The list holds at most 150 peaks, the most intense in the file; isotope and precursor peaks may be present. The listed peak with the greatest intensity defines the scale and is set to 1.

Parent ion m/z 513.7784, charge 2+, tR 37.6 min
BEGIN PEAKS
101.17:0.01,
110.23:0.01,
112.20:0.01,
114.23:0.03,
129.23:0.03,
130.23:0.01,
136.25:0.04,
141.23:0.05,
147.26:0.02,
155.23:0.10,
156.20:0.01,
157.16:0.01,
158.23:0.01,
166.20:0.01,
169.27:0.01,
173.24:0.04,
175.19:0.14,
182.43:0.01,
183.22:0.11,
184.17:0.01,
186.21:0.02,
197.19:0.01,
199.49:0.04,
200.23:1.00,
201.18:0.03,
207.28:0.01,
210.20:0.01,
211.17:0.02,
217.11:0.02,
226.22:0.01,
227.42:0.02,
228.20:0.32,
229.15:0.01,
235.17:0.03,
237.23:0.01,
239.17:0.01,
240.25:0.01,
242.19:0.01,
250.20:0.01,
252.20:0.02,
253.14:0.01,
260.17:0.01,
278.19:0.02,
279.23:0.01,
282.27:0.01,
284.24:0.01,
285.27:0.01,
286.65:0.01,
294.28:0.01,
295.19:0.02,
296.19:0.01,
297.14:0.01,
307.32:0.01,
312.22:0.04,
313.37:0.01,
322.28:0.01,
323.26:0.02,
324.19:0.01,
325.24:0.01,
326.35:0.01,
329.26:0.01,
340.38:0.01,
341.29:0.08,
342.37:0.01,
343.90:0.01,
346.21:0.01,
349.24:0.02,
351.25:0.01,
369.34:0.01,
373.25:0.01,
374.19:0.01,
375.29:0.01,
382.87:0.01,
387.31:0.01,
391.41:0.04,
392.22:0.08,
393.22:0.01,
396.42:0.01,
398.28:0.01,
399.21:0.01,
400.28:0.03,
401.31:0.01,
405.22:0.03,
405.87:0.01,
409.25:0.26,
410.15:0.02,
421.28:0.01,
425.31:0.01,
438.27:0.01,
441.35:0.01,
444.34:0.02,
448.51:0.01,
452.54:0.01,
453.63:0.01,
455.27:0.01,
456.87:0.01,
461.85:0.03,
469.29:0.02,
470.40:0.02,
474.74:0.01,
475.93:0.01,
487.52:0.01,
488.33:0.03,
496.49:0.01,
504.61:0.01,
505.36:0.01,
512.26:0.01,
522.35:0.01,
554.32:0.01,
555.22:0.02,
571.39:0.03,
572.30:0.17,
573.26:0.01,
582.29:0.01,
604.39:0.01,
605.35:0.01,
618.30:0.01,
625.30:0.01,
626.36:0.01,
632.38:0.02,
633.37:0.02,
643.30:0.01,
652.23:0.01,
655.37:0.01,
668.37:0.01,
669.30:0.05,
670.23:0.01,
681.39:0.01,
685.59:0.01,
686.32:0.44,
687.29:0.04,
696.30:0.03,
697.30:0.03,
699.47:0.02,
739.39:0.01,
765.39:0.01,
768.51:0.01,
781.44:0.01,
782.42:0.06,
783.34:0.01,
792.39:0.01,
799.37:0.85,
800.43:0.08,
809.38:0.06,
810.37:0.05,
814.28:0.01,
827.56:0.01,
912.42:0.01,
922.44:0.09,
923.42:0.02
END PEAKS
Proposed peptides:
1. NILNYPHR (prob. 99%)
Modifications: none
Error: +1.5 ppm
Cleavages seen: 6 of 7
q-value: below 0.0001
From protein: Uncharacterized protein (SPN3US_0212, G5DEV5)
Residues: 74-81
Species: Salmonella phage
Stretches of unproven order: N1-I2
Peak identities: a2 200.23; y6 799.37; y5 686.32; b2 228.20; y3 409.25; y4 572.30; y1 175.19; y3-NH3 392.22; y6 iso1 800.43; b3 341.29; y6-NH3 782.42; y5-NH3 669.30; y2 312.22; y5 iso1 687.29; b6-H2O 697.30; y6 2+ 400.28; y3 iso1 410.15; y4 iso1 573.26; y6-NH3 iso1 783.34; y3-NH3 iso1 393.22; y5-NH3 iso1 670.23

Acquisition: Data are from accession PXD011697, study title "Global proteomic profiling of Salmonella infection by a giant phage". The sample under study is from Salmonella phage SPN3US. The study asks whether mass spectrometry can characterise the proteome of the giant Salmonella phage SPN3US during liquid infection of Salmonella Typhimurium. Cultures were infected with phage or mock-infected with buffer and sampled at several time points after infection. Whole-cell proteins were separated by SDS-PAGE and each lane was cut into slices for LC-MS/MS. Sample conditions: material: cells; medium: M9CA medium with glucose. Proteins were digested with trypsin. What were the spectra measured on? Orbitrap Fusion Lumos. Expect fragment mass errors of up to 0.5 m/z.